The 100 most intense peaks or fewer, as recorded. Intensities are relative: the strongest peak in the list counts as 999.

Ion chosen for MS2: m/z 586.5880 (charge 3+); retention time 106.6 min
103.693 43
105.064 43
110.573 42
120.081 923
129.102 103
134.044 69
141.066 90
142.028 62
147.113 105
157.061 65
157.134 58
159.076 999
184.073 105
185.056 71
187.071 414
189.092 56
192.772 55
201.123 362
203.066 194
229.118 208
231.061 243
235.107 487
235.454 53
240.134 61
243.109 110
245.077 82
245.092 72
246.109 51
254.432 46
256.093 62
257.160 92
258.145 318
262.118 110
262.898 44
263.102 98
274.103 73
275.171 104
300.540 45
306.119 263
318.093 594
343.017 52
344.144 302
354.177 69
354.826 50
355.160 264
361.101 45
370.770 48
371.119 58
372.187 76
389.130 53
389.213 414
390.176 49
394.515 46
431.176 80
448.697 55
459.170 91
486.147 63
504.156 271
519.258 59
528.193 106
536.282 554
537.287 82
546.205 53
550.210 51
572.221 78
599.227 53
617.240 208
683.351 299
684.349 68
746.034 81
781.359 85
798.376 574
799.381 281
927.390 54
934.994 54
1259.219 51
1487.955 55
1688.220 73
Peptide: DASDDLDDLN(+0.98)FFNQK
Probability: 99%
Mods: deamidation on N10 | Monoisotopic mass: 1756.7428 Da | Error: -0.4 ppm | Share of listed intensity explained: 77% | Protein match: Eukaryotic translation initiation factor 2 subunit 2 (EIF2S2, P20042) | Protein's organism: Homo sapiens | Neutral mass: 1756.742 Da | Residues the ladder does not order: D1-A2, D7-L9
Peak assignments:
  120.081 imm(F)
  129.102 y1-H2O+
  147.113 y1+
  159.076 a2+
  185.056 internal SD-H2O
  187.071 b2+
  201.123 internal DL-CO
  203.066 internal SD
  229.118 internal DL
  231.061 internal DD
  235.107 internal N(+0.98)F-CO
  243.109 internal NQ
  246.109 a3+
  256.093 b3-H2O+
  257.160 y2-H2O+
  258.145 y2-NH3+
  262.118 internal FN
  263.102 internal N(+0.98)F
  274.103 b3+
  275.171 y2+
  318.093 internal SDD
  344.144 internal DDL
  371.119 b4-H2O+
  372.187 y3-NH3+
  389.130 b4+
  389.213 y3+
  390.176 internal FNQ
  431.176 internal SDDL
  459.170 internal DDLD
  486.147 b5-H2O+
  504.156 b5+
  519.258 y4-NH3+
  536.282 y4+
  537.287 y4+ iso1
  599.227 b6-H2O+
  617.240 b6+
  683.351 y5+
  684.349 y5+ iso1
  798.376 y6+
  799.381 y6+ iso1

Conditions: The sample was sourced from Homo sapiens. Recorded for this sample: material: T lymphocyte nuclei; extract: TiO2 phosphopeptide enrichment; silac mix: resting vs IL-2 stimulated 5 min. Digestion of the proteins employed trypsin. Fragmentation was carried out by HCD.